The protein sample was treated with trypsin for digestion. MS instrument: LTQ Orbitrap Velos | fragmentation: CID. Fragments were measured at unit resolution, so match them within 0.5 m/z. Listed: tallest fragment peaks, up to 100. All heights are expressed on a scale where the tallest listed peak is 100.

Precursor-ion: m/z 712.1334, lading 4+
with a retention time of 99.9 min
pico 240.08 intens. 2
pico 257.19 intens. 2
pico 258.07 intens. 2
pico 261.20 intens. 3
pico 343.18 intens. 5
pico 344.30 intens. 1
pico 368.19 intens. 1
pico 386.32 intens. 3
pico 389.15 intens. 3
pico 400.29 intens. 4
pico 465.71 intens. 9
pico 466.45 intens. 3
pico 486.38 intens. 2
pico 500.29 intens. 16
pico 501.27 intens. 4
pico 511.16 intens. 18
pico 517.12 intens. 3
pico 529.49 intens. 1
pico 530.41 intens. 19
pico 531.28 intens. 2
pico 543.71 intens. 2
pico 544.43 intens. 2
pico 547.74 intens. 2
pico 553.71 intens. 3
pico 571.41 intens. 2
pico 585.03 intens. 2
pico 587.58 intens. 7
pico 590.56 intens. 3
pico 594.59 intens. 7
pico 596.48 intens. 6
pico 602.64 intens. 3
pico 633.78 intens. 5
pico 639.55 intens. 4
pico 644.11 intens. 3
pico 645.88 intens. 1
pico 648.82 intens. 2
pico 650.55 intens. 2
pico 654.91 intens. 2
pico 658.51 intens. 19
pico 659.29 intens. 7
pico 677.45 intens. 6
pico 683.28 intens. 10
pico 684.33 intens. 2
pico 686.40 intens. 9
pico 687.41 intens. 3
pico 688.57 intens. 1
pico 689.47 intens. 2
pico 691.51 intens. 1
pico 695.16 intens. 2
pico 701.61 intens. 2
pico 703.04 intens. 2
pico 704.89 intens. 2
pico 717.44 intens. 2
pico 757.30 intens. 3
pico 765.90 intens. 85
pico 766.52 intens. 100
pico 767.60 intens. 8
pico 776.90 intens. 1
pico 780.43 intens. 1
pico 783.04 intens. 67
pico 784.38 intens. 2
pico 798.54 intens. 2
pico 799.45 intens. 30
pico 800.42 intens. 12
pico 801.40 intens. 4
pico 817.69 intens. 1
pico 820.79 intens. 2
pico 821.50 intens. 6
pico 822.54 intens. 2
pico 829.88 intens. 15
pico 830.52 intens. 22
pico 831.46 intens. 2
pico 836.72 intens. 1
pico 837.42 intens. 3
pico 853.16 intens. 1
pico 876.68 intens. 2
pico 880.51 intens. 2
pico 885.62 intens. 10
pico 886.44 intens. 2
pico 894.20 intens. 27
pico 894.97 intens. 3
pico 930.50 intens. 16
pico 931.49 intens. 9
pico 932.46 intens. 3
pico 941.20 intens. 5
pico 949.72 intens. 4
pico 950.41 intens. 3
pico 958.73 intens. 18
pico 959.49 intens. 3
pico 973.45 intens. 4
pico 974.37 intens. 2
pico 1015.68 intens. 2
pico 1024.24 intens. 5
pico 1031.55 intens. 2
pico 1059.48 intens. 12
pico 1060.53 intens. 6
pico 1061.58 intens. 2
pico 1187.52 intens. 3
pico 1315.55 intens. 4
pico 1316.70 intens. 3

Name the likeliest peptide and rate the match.
1. (+229.16)-IPMDIMEQQPFLSDNK(+229.16)PLDR, probability 99%

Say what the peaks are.
343.18 is b1; 465.71 is b6 2+; 486.38 is y6 2+; 500.29 is y4; 501.27 is y4 isotope; 511.16 is y11 3+; 530.41 is b7 2+; 683.28 is y15 3+; 686.40 is b4; 687.41 is b4 isotope; 717.44 is y10 2+; 765.90 is y11 2+; 799.45 is b5; 800.42 is b5 isotope; 829.88 is y12 2+; 894.20 is y13 2+; 930.50 is b6; 931.49 is b6 isotope; 958.73 is y14 2+; 1024.24 is y15 2+; 1059.48 is b7; 1060.53 is b7 isotope; 1187.52 is b8

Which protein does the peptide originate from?
Electrogenic sodium bicarbonate cotransporter 1 (Slc4a4, O88343), residues 1047 to 1066.